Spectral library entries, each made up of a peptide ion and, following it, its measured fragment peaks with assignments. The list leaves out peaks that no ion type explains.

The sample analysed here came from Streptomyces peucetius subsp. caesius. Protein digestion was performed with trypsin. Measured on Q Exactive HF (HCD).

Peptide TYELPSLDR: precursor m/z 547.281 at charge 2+
84.045 6 imm(E-H2O)
86.097 25 imm(L/I)
102.056 4 imm(E)
136.076 23 imm(Y)
158.092 3 y1-NH3
167.081 2 internal PS-H2O
173.128 2 internal SL-CO
175.119 31 y1
185.093 3 internal PS
201.124 3 internal SL
215.139 4 internal EL-CO
237.124 100 a2
243.134 2 internal EL
247.107 2 b2-H2O
265.119 37 b2
273.119 2 y2-NH3
290.148 2 y2
293.114 6 internal YE
294.161 5 y5^2
376.152 2 b3-H2O
394.161 16 b3
413.204 2 internal PSLD
490.262 4 y4
569.308 3 y5-H2O
570.290 5 y5-NH3
587.315 63 y5
700.400 22 y6
811.430 6 y7-H2O
829.443 27 y7
Confidence in the match: secure, 99%

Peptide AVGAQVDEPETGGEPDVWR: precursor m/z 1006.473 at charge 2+
143.118 13 a2
171.113 13 b2
175.119 50 y1
228.134 24 b3
257.124 22 internal GAQ
299.171 16 b4
341.145 11 internal GGEP
427.229 15 b5
460.267 29 y3
672.351 35 y5
915.427 15 y8
1016.473 13 y9
1242.574 100 y11
1353.607 9 y12-H2O
1371.614 12 y12
1486.649 42 y13
1585.701 18 y14
Confidence in the match: secure, 99%